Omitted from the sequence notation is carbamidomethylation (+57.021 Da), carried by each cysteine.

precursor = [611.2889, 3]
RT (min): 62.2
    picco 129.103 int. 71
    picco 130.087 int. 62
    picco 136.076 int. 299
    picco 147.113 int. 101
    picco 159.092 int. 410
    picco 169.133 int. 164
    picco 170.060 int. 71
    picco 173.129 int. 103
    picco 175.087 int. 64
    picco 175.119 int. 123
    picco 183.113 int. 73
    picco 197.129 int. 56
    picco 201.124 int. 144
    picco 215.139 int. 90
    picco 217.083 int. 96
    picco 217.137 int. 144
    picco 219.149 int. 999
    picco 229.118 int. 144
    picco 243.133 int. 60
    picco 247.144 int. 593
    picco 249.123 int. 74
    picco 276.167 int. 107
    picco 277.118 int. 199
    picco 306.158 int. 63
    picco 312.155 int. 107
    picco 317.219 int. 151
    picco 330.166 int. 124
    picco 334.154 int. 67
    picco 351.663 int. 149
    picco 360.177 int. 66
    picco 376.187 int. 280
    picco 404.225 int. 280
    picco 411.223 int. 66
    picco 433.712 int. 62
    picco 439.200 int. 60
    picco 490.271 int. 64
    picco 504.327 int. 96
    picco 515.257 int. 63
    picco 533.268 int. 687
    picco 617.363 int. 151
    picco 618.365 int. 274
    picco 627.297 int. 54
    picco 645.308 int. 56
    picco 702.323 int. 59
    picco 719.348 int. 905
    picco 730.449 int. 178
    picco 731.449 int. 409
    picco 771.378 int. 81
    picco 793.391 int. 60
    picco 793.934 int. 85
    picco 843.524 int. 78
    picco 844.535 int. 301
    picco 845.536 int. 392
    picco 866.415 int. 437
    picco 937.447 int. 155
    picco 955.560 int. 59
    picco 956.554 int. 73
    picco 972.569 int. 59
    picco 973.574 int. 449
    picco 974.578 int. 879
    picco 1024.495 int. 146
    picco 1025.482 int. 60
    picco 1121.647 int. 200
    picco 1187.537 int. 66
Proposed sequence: LDTVSEYSAFWEQTR
Probability: 0.99
Close rivals: none found
Calculated monoisotopic mass: 1830.8424 Da
Share of listed intensity explained: 36%
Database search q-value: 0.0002
From protein: Pyruvate carboxylase (PSYICH_LOCUS11609, A0A9P0CYZ9)
Protein positions: 834-848
Measured neutral mass: 1830.845 Da
Order not shown by the fragments: L1-D2, V4-E6, Y7-S8
Identified fragments:
    picco 129.103 int. 71 n/a
    picco 130.087 int. 62 n/a
    picco 136.076 int. 299 imm Y
    picco 147.113 int. 101 n/a
    picco 159.092 int. 410 imm W
    picco 169.133 int. 164 n/a
    picco 170.060 int. 71 n/a
    picco 173.129 int. 103 n/a
    picco 175.087 int. 64 n/a
    picco 175.119 int. 123 y1
    picco 183.113 int. 73 n/a
    picco 197.129 int. 56 n/a
    picco 201.124 int. 144 a2
    picco 215.139 int. 90 n/a
    picco 217.083 int. 96 n/a
    picco 217.137 int. 144 n/a
    picco 219.149 int. 999 n/a
    picco 229.118 int. 144 b2
    picco 243.133 int. 60 n/a
    picco 247.144 int. 593 n/a
    picco 249.123 int. 74 n/a
    picco 276.167 int. 107 y2
    picco 277.118 int. 199 n/a
    picco 306.158 int. 63 n/a
    picco 312.155 int. 107 b3-H2O
    picco 317.219 int. 151 n/a
    picco 330.166 int. 124 b3
    picco 334.154 int. 67 n/a
    picco 351.663 int. 149 y5-NH3 2+
    picco 360.177 int. 66 y5 2+
    picco 376.187 int. 280 n/a
    picco 404.225 int. 280 y3
    picco 411.223 int. 66 b4-H2O
    picco 433.712 int. 62 y6 2+
    picco 439.200 int. 60 n/a
    picco 490.271 int. 64 n/a
    picco 504.327 int. 96 n/a
    picco 515.257 int. 63 y4-H2O
    picco 533.268 int. 687 y4
    picco 617.363 int. 151 n/a
    picco 618.365 int. 274 n/a
    picco 627.297 int. 54 b6-H2O
    picco 645.308 int. 56 b6
    picco 702.323 int. 59 n/a
    picco 719.348 int. 905 y5
    picco 730.449 int. 178 n/a
    picco 731.449 int. 409 n/a
    picco 771.378 int. 81 n/a
    picco 793.391 int. 60 n/a
    picco 793.934 int. 85 n/a
    picco 843.524 int. 78 n/a
    picco 844.535 int. 301 n/a
    picco 845.536 int. 392 n/a
    picco 866.415 int. 437 y6
    picco 937.447 int. 155 y7
    picco 955.560 int. 59 n/a
    picco 956.554 int. 73 n/a
    picco 972.569 int. 59 n/a
    picco 973.574 int. 449 n/a
    picco 974.578 int. 879 n/a
    picco 1024.495 int. 146 n/a
    picco 1025.482 int. 60 n/a
    picco 1121.647 int. 200 n/a
    picco 1187.537 int. 66 n/a
Probably co-isolated: VFEILNSVGIK [z=2] - y1 147.113, b2 247.144, y3 317.219, b3 376.187, y6 617.363, y7 730.449, y9 972.569

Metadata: Species sampled: Psylliodes chrysocephalus. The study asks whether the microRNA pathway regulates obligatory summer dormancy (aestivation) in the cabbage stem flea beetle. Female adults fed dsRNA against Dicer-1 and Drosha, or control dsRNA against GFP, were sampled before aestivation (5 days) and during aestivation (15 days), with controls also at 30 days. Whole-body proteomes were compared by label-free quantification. The sample: material: whole body, adult females (pool of 4). Digestion was done with trypsin. Acquisition details: instrument Q Exactive, fragmentation HCD.